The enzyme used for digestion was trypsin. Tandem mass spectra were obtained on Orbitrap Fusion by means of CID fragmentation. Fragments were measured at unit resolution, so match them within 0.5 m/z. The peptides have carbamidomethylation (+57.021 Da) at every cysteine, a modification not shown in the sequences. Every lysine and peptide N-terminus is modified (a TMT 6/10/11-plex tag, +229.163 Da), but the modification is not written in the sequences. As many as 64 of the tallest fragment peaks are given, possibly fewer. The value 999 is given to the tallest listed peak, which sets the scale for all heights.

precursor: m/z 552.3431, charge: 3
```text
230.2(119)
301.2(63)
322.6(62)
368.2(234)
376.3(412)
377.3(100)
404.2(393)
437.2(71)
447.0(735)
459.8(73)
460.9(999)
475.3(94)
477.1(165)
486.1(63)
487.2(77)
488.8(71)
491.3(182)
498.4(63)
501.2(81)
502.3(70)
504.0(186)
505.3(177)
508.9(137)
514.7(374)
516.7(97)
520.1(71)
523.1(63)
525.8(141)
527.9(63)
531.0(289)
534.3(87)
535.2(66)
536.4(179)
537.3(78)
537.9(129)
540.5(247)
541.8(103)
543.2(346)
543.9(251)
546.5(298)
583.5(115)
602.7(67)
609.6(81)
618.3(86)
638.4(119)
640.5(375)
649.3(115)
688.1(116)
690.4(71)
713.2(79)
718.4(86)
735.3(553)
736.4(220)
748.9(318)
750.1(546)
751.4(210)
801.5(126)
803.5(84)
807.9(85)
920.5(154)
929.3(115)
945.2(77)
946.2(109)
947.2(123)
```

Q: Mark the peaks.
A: 376.3 y1 +K | 491.3 y2 +D | 638.4 y3 +F | 735.3 y4 +P | 368.2 y4++ | 404.2 b3++ +KYG | 920.5 b4 +I | 460.9 b4++ | 640.5 b7++ +PFD | 546.5 p-H2O+++ | 377.3 y1 isotope | 736.4 y4 isotope

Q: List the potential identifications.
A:
- KYGIPFDK | confident

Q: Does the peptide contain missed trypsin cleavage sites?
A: Yes, 1: after K1.

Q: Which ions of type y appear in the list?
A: y1, y2, y3 and y4.